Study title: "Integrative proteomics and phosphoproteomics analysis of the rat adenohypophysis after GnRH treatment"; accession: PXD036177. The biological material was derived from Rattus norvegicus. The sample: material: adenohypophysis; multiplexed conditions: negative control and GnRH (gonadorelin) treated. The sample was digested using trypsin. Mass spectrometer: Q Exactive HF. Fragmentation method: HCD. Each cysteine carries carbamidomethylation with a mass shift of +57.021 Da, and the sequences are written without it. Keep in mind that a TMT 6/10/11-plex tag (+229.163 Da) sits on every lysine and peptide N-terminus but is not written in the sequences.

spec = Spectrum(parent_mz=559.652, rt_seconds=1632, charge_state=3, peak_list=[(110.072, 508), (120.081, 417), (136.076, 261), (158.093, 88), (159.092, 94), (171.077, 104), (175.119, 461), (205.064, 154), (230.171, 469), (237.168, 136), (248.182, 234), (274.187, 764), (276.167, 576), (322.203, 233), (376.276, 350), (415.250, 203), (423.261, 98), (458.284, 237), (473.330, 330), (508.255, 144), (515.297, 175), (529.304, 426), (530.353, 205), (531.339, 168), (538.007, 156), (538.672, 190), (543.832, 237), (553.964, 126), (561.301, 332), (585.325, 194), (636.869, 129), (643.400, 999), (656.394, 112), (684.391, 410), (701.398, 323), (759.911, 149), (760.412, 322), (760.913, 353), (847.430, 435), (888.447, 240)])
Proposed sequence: EKEIQWETR - 0.99
PTMs: only the fixed ones
Molecular formula: C69[13C]8H123N17[15N]2O22
From protein: Oxysterol-binding protein (Osbpl9, A0A8I6ANM6)
Residues: 727-735
Organism: Rattus norvegicus
Observed mass: 1675.934 Da
Residues the ladder does not order: E1-E3, I4-Q5
Assigned peaks:
ion	m/z
y2	276.167
cleaved tag	230.171
y1	175.119
b7(2+)	701.398
b5(2+)	543.832
b6(2+)	636.869
b3(2+)	423.261
W immonium	159.092
y1-NH3	158.093